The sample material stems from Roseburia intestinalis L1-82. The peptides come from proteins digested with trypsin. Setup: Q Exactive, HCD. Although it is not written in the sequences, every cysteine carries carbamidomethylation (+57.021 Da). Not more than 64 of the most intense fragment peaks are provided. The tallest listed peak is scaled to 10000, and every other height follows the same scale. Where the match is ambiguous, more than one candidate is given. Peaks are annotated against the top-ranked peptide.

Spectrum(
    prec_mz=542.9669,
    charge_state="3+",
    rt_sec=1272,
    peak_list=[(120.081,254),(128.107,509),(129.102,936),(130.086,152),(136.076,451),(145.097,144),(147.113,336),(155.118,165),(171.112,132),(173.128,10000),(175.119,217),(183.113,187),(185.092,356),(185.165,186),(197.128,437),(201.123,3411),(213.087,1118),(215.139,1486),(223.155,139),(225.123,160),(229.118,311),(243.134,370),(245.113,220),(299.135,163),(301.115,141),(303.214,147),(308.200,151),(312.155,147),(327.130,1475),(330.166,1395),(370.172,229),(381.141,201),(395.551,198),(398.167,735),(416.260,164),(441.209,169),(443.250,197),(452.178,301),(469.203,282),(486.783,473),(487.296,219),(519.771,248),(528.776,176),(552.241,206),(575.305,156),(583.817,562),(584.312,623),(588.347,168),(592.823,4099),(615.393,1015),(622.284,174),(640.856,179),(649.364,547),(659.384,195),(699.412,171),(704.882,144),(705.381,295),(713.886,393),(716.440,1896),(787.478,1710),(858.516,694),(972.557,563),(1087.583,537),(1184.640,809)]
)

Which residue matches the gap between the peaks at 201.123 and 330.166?
The gap equals 129.043 and corresponds to glutamate (E), which has a residue mass of 129.043.

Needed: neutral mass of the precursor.
The calculation (m/z − 1.00728) × 3 returns 1625.879 Da.

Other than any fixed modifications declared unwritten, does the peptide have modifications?
No, none to report.

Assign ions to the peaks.
147.113 is y1 +K, 303.214 is y2 +R, 615.393 is y6, 308.200 is y6^2, 716.440 is y7 +T, 787.478 is y8 +A, 858.516 is y9 +A, 972.557 is y10 +N, 486.783 is y10^2, 1087.583 is y11 +D, 1184.640 is y12 +P, 592.823 is y12^2, 649.364 is y13^2 +L, 713.886 is y14^2 +E, 201.123 is b2 +TV, 330.166 is b3 +E, 443.250 is b4 +L, 129.102 is y1-H2O, 130.086 is y1-NH3, 699.412 is y7-NH3, 583.817 is y12-H2O^2, 584.312 is y12-NH3^2, 640.856 is y13-NH3^2, 704.882 is y14-H2O^2, 183.113 is b2-H2O, 312.155 is b3-H2O, 173.128 is a2, 185.092 is internal-PD-CO, 213.087 is internal-PD, 215.139 is internal-EL-CO, 225.123 is internal-EL-H2O, 229.118 is internal-VE, 243.134 is internal-EL, 301.115 is internal-DNA, 327.130 is internal-PDN, 398.167 is internal-PDNA, 469.203 is internal-PDNAA

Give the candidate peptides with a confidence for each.
TVELPDNAATAGALRK, probability 99%

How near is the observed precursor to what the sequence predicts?
The calculated m/z comes out at 542.9652, for an error of +3.2 ppm.

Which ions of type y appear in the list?
y1, y2, y6, y7, y8, y9, y10, y11, y12, y13 and y14.